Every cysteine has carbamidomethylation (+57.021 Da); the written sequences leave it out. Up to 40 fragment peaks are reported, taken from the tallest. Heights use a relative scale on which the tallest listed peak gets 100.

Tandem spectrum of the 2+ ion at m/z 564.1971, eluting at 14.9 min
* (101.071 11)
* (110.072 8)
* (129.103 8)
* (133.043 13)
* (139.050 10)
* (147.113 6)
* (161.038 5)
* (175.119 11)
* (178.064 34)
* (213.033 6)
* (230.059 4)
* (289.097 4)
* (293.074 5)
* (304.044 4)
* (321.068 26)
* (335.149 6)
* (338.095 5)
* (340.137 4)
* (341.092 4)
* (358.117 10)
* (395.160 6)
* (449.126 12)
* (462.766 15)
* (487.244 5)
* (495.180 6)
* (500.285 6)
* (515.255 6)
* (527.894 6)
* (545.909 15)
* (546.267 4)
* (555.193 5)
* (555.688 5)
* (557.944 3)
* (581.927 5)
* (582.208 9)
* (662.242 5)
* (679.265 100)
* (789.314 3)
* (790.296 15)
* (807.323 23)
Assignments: y_5 at 679.265; b_2 at 321.068; y_6 at 807.323; y_6-NH3 at 790.296; a_1 at 133.043; b_3 at 449.126; imm(Q) at 101.071; y_1 at 175.119; y_4 at 582.208; y_2 at 335.149; y_3 at 495.180; y_6-H2O 2+ at 395.160; precursor-NH3 2+ at 555.688; a_2 at 293.074; y_5-NH3 at 662.242; precursor-H2O 2+ at 555.193; y_5 2+ at 340.137; int(CQ) at 289.097; y_6-H2O at 789.314
ID: CCQPSCCR
Probability: 99%
Runners-up: none close
Modifications: only the fixed ones
Calculated monoisotopic mass: 1126.3776 Da
Mass error: +1.8 ppm
Bonds covered: 6 of 7
Organism: Homo sapiens
Observed mass: 1126.380 Da
Order taken from the database: none

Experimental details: This one is from Homo sapiens. Sample conditions: material: colorectal tissue, microdissected cells (FFPE); clinical group: adenoma. The method of fragmentation was HCD.